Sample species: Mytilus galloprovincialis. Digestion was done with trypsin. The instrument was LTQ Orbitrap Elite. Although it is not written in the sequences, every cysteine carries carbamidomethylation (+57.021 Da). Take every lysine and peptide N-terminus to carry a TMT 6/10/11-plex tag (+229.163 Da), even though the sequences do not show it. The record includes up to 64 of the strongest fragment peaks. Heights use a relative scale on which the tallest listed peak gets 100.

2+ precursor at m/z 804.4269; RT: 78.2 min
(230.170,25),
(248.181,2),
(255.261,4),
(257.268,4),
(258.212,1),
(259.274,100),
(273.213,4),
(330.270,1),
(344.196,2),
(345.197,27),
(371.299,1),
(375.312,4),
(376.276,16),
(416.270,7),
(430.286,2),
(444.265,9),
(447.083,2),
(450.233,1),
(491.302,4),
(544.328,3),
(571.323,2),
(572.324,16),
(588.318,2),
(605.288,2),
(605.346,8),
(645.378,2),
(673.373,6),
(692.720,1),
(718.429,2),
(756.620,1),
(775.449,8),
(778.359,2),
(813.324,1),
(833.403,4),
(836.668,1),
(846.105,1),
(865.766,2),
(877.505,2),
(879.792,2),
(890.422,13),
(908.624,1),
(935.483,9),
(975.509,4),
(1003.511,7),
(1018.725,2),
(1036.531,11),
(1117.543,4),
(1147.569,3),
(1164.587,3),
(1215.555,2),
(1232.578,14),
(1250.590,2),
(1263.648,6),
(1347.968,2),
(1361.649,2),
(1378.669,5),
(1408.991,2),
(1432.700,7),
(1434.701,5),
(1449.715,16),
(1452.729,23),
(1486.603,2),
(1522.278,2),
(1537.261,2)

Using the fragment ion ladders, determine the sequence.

Converting the precursor at m/z 804.4269 (2+) to neutral mass gives 1606.839 Da.

With water plus a proton (19.018) as the starting point, the y ladder from the C-terminus reads:
y1 376.276: +357.258 = K(+229.16)
y2 491.302: +115.026 = D
y3 605.346: +114.044 = N
y4 718.429: +113.083 = L/I
y5 775.449: +57.020 = G
y6 935.483: +160.034 = C(+57.02)
y7 1036.531: +101.048 = T
y8 1164.587: +128.056 = Q
y9 1263.648: +99.061 = V
Remainder from the last y ion to MH+: 344.20 = D with the terminal +229.16

For the b series, read from the N-terminus and start from a proton (1.007):
b1 345.197: +344.190 = D with the terminal +229.16
b2 444.265: +99.068 = V
b3 572.324: +128.059 = Q
b4 673.373: +101.049 = T
b5 833.403: +160.030 = C(+57.02)
b6 890.422: +57.019 = G
b7 1003.511: +113.089 = L/I
b8 1117.543: +114.032 = N
b9 1232.578: +115.035 = D
From the final b ion to the whole peptide (MH+ minus water): 357.26 = K(+229.16)

Matched to DVQTCGINDK, 1606.839 Da calc. Telling L from I takes more than these masses.

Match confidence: 99%
Annotation:
* 376.276 = y1
* 491.302 = y2
* 605.346 = y3
* 718.429 = y4
* 775.449 = y5
* 935.483 = y6
* 1036.531 = y7
* 1164.587 = y8
* 1263.648 = y9
* 345.197 = b1
* 444.265 = b2
* 572.324 = b3
* 673.373 = b4
* 833.403 = b5
* 890.422 = b6
* 1003.511 = b7
* 1117.543 = b8
* 1232.578 = b9
* 588.318 = y3-17
* 1147.569 = y8-17
* 1215.555 = b9-17
* 416.270 = a2
* 544.328 = a3
* 645.378 = a4
* 975.509 = a7
* 230.170 = intact tag